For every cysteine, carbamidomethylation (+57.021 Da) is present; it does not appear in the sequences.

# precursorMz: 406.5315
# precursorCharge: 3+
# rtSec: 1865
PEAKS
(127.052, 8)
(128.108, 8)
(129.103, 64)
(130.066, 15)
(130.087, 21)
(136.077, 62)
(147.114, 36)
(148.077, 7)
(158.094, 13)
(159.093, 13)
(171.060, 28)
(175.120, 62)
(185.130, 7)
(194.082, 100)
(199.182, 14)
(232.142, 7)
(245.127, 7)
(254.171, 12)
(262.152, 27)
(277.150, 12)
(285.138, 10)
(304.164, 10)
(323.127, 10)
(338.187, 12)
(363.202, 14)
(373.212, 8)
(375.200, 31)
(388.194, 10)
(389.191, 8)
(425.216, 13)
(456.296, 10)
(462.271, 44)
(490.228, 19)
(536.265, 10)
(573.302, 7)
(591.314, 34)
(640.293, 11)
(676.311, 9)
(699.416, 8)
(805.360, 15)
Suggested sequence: FHKEWDAER (99%)
Mods: none
Monoisotopic mass: 1216.5625 Da
Mass error: +8.3 ppm
Intensity explained: 22%
Bond coverage: 7 of 8
Precursor neutral mass: 1216.573 Da
Residues whose order the peaks leave open: F1-H2
Assignments: 175.12 is y1; 304.16 is y2; 375.20 is y3; 490.23 is y4; 676.31 is y5; 805.36 is y6; 285.14 is b2; 158.09 is y1-NH3; 159.09 is immonium W

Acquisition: Organism: Bombyx mori. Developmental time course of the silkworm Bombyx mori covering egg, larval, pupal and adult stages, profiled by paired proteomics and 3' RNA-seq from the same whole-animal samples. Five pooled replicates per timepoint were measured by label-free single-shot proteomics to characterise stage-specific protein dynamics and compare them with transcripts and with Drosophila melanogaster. The sample: material: whole animal; time: egg, freshly laid (white); stage: egg. Protease used: trypsin. The spectra come from Orbitrap Exploris 480, and fragmentation was by HCD.